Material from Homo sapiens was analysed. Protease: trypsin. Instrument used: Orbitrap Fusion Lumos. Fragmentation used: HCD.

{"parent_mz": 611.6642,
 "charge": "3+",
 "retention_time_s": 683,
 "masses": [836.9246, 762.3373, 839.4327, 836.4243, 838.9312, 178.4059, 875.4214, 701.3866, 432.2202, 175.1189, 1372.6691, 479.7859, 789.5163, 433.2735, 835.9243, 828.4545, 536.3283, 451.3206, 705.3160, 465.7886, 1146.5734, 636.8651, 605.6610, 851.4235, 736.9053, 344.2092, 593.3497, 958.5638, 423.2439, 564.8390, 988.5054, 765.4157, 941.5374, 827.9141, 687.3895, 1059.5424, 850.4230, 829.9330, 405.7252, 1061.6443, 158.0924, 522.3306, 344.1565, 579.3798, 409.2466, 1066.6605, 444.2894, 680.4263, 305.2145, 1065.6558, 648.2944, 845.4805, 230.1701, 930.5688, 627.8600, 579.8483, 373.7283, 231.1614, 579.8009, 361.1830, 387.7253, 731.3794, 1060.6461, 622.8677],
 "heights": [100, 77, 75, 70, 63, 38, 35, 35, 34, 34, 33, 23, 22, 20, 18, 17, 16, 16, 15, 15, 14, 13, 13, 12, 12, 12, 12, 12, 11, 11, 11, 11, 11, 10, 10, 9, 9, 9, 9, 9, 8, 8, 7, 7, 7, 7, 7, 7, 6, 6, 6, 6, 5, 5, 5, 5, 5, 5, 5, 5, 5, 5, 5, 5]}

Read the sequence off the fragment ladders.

The uncharged mass of the precursor at m/z 611.6642 (3+) is 1831.971 Da.

y series, C-terminal end first, starting from the mass of water plus a proton (19.018):
y1 175.1189: +156.1011 = R
y ion 361.1830: +186.0641 = a gap that may be W, or A + D, or E + G (this step gives no order)
y ion 432.2202: +71.0372 = A
y ion 648.2944: +216.0742 = a gap that may be D + T, or E + S (this step gives no order)
y ion 705.3160: +57.0216 = G
y ion 762.3373: +57.0213 = G
y ion 875.4214: +113.0841 = L/I
y ion 988.5054: +113.0840 = L/I
y ion 1059.5424: +71.0370 = A
y ion 1146.5734: +87.0310 = S
y ion 1372.6691: +226.0957 = a gap that may be E + P (this step gives no order)
Last y ion to whole peptide (MH+): 460.31 = R with the terminal +304.21

b series from the N-terminal end, starting value H+ (1.007):
b ion 845.4805: +844.4732 = an unresolved gap
b ion 958.5638: +113.0833 = L/I

From these steps alone: (tmtpro)-R<gap 226.0957>SALLGG<gap 216.0742>A<gap 186.0641>R. Leu and Ile weigh the same, so both are written L.

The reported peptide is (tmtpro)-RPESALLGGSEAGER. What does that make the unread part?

Gap 226.0957 -> PE (226.095)
Gap 216.0742 -> SE (216.075)
Gap 186.0641 -> GE (186.064)
The whole peptide comes to 1831.971 Da, against 1831.971 measured.

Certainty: 0.99
Interpreted peaks:
158.0924 y1-NH3+
175.1189 y1+
231.1614 b1++
305.2145 whole tag
344.1565 y3-NH3+
344.2092 b3++
361.1830 y3+
387.7253 b4++
423.2439 b5++
432.2202 y4+
479.7859 b6++
536.3283 b7++
564.8390 b8++
593.3497 b9++
605.6610 precursor-H2O+++
627.8600 b10-H2O++
636.8651 b10++
648.2944 y6+
701.3866 b11++
705.3160 y7+
736.9053 b12++
762.3373 y8+
765.4157 b13++
828.4545 b5-NH3+
829.9330 b14++
845.4805 b5+
875.4214 y9+
930.5688 a6+
941.5374 b6-NH3+
958.5638 b6+
988.5054 y10+
1059.5424 y11+
1146.5734 y12+
1372.6691 y14+